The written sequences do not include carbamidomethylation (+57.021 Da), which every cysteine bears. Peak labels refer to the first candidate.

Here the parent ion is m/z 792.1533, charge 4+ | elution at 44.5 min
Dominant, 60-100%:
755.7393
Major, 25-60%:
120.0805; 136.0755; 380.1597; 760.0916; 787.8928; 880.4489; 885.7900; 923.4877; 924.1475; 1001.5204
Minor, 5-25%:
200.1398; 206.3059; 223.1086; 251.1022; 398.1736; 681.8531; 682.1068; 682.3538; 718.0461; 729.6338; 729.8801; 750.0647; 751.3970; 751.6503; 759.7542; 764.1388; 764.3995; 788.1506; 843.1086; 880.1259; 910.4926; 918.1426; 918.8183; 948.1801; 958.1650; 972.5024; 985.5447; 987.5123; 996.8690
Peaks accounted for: 751.40 y12^2+ | 755.74 y19^3+ | 843.11 y21^3+ | 885.79 y22^3+ | 923.49 y23^3+ | 972.50 y24^3+ | 729.63 y24^4+ | 1001.52 y25^3+ | 251.10 b2 | 398.17 b3 | 380.16 b3-H2O | 223.11 a2 | 787.89 precursor-NH3^4+ | 120.08 Imm-F | 136.08 Imm-Y | 729.88 y24^4+ iso1 | 788.15 precursor-NH3^4+ iso1
Proposed sequence: YSFLQFDPAPRRGEPHVTRRTPDYFL [highly likely, 90%]
Modifications: none; Monoisotopic mass: 3164.5944 Da; Precursor mass error: -3.3 ppm; Matched intensity: 61%; Backbone bonds with an ion: 7 of 25; Observed mass: 3164.584 Da; Order taken from the database: F6-D7, P8-E14, P15-L26

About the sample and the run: Organism of origin: Homo sapiens. Fragmented using HCD.